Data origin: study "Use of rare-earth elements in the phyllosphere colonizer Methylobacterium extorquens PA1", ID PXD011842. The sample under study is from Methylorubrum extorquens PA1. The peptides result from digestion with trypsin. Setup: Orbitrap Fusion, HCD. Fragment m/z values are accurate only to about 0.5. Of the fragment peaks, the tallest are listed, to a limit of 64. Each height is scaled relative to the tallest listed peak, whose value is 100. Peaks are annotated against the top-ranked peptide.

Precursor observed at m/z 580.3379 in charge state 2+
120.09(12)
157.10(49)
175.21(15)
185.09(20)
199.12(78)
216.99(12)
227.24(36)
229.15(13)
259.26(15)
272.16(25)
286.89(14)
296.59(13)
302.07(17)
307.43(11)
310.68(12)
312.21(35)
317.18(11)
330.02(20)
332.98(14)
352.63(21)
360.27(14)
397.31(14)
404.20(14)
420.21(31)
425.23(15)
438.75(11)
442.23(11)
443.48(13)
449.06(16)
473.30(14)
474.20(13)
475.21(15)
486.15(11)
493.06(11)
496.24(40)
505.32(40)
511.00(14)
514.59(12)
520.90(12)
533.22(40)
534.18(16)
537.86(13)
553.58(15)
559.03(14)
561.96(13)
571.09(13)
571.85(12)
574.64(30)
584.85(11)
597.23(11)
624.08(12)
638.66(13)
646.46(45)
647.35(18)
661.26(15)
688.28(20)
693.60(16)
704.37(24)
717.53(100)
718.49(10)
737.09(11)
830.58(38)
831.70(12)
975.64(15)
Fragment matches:
- y1, 175.21
- y4, 420.21
- y5, 533.22
- y6, 646.46
- y7, 717.53
- y8, 830.58
- y1-H2O, 157.10
- b2-H2O, 199.12
- b3-H2O, 312.21
- b4-H2O, 425.23
- b5-H2O, 496.24
- y5 isotope, 534.18
- y6 isotope, 647.35
- y7 isotope, 718.49
- y8 isotope, 831.70
Leading candidate: ESLIALLSGTR, 0.99
Molecular formula: C50H90N14O17; Monoisotopic mass: 1158.6608 Da; Precursor error: +0.4 ppm; Bonds covered: 6 of 10; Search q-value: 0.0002; Order not shown by the fragments: E1-L3, S8-T10